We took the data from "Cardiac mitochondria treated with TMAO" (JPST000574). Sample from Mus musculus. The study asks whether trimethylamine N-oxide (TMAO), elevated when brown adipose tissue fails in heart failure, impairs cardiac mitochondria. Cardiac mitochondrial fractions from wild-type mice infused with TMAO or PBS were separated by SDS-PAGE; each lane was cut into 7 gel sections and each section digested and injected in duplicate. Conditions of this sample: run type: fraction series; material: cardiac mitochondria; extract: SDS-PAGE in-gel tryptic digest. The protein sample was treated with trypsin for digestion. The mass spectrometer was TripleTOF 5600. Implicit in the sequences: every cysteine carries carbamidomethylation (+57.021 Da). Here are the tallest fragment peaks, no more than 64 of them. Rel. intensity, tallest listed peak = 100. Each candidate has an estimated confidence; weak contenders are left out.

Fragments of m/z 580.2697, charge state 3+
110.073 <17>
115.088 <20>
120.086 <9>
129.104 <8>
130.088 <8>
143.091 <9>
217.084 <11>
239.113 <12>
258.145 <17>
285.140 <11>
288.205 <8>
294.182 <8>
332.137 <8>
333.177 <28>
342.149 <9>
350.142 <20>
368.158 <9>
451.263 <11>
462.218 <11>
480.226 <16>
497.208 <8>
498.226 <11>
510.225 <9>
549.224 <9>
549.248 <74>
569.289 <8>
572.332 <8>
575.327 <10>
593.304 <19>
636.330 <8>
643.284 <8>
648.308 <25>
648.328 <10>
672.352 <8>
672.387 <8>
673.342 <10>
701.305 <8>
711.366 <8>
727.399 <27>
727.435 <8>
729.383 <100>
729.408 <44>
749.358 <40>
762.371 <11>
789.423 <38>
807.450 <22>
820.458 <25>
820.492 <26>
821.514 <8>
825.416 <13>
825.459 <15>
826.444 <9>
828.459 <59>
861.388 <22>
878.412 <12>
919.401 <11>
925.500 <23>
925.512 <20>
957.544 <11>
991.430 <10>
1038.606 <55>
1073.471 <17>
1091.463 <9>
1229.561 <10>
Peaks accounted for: y5+ at 549.248; y7+ at 749.358; y3+ at 333.177; b8+ at 861.388; a2+ at 115.088; internal-ETH-H2O at 350.142; imm. H at 110.073; y2-H2O+ at 258.145; b10-H2O+ at 1073.471; y8+ at 878.412; y4+ at 462.218; y11+ at 1229.561; y6+ at 648.328; internal-ETH at 368.158; b10+ at 1091.463; b5+ at 510.225; y1-NH3+ at 130.088
Leading candidate: AAETHFGFETVSEGEK (confidence 0.90)
PTMs: none | Formula: C76H111N19O28 | Precursor mass error: +1.5 ppm | Share of listed intensity explained: 29% | Bond coverage: 7 of 15 | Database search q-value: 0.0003